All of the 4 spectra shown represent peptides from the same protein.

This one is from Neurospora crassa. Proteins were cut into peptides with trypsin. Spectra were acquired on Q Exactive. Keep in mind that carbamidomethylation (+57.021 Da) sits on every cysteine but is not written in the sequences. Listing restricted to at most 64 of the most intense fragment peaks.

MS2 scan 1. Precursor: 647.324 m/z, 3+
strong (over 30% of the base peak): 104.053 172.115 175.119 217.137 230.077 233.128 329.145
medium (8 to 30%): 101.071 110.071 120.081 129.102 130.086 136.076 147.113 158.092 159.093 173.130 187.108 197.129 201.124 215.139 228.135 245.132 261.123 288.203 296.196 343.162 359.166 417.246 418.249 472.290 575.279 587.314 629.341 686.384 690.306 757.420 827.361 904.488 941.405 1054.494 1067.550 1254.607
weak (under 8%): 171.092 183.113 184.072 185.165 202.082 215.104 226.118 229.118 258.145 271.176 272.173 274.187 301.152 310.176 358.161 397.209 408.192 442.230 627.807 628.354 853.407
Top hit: MLNDVITVINHDNANEK - confident
Annotation:
104.053  immonium M
110.071  immonium H
129.102  y1-H2O
130.086  y1-NH3
147.113  y1
217.137  a2
245.132  b2
258.145  y2-H2O
329.145  internal NDV
343.162  internal LND
442.230  internal LNDV
575.279  y5
627.807  y11^2
690.306  y6
827.361  y7
941.405  y8
1054.494  y9
1254.607  y11

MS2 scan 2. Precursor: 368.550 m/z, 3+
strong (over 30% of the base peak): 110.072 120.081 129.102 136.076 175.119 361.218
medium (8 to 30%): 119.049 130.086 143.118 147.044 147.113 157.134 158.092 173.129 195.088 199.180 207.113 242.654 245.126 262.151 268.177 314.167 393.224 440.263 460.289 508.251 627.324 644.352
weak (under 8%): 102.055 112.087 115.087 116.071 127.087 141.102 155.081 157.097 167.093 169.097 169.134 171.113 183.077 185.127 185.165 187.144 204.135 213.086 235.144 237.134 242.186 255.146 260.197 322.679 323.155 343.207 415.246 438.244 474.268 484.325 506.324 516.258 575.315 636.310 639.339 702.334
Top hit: KRFPDVVSR - confident
Annotation:
112.087  immonium R-NH3
120.081  immonium F
158.092  y1-NH3
175.119  y1
245.126  y2-NH3
262.151  y2
268.177  b2-NH3
314.167  b5-NH3^2
322.679  b5^2
343.207  y3-H2O
361.218  y3
415.246  b3-NH3
460.289  y4
516.258  internal RFPD
575.315  y5
627.324  b5-NH3
644.352  b5

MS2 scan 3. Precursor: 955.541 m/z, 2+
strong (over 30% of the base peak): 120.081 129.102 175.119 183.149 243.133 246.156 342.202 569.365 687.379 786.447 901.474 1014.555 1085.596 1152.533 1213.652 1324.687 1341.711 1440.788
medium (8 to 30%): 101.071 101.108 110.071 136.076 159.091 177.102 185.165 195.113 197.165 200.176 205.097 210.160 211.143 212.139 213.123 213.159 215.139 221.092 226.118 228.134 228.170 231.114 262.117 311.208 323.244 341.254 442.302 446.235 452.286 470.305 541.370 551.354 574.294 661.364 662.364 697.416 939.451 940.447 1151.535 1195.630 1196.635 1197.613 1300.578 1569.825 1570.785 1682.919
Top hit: KVLEVQQALDVIQAEAR - confident
Annotation:
101.071  immonium Q
101.108  a1
175.119  y1
185.165  internal VL-CO
200.176  a2
210.160  b2-H2O
211.143  b2-NH3
213.159  internal VL
215.139  internal LE-CO
228.134  internal VQ
228.170  b2
243.133  internal LE
246.156  y2
323.244  b3-H2O
341.254  b3
342.202  internal VLE
446.235  y4
452.286  b4-H2O
541.370  a5
551.354  b5-H2O
569.365  b5
574.294  y5
687.379  y6
786.447  y7
901.474  y8
1014.555  y9
1085.596  y10
1196.635  y11-NH3
1213.652  y11
1324.687  y12-NH3
1341.711  y12
1440.788  y13
1569.825  y14
1682.919  y15

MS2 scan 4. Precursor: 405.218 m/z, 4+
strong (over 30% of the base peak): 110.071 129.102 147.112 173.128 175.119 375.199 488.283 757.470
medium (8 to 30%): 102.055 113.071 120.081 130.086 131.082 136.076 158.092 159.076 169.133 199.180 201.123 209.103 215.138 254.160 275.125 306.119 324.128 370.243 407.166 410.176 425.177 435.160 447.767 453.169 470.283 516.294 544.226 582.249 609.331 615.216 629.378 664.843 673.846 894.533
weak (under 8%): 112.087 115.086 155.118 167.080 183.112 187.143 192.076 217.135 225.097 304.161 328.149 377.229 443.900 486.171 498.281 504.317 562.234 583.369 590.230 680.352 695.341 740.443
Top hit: ASLEDAHHPRPFIK - confident
Annotation:
102.055  immonium E
110.071  immonium H
112.087  immonium R-NH3
120.081  immonium F
129.102  y1-H2O
130.086  y1-NH3
131.082  a2
147.112  y1
159.076  b2
324.128  internal DAH
447.767  y7^2
453.169  internal EDAH
498.281  internal PRPF
504.317  y4
516.294  y8^2
609.331  y10^2
664.843  y11-H2O^2
673.846  y11^2
740.443  y6-NH3
757.470  y6
894.533  y7

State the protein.
MICOS complex subunit mic60 (mic60, Q7SFD8).

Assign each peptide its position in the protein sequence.
KRFPDVVSR (179-187), MLNDVITVINHDNANEK (322-338), ASLEDAHHPRPFIK (508-521), KVLEVQQALDVIQAEAR (649-665).

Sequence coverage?
57 of the 672 residues, or 8%.